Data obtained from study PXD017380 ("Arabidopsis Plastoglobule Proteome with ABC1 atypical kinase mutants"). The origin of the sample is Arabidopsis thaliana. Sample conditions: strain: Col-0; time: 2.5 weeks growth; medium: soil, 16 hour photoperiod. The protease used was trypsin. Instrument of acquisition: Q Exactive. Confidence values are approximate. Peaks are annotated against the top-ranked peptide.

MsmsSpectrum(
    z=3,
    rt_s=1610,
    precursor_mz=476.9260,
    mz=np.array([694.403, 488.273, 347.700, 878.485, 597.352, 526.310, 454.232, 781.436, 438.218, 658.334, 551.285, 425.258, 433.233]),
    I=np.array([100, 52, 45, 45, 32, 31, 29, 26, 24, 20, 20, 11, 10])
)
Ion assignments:
- 347.700: y(6)^2
- 425.258: y(3)
- 454.232: b(5)
- 488.273: y(9)^2
- 526.310: y(4)
- 551.285: b(6)
- 597.352: y(5)
- 658.334: y(13)^2
- 694.403: y(6)
- 781.436: y(7)
- 878.485: y(8)
Possible peptides: {"LPDAGPPSPATHLR": 0.99}
Molecular formula: C63H101N19O19; Error: +2.8 ppm; Backbone bonds with an ion: 8 of 13; Residues whose order the peaks leave open: P2-G5, H12-R14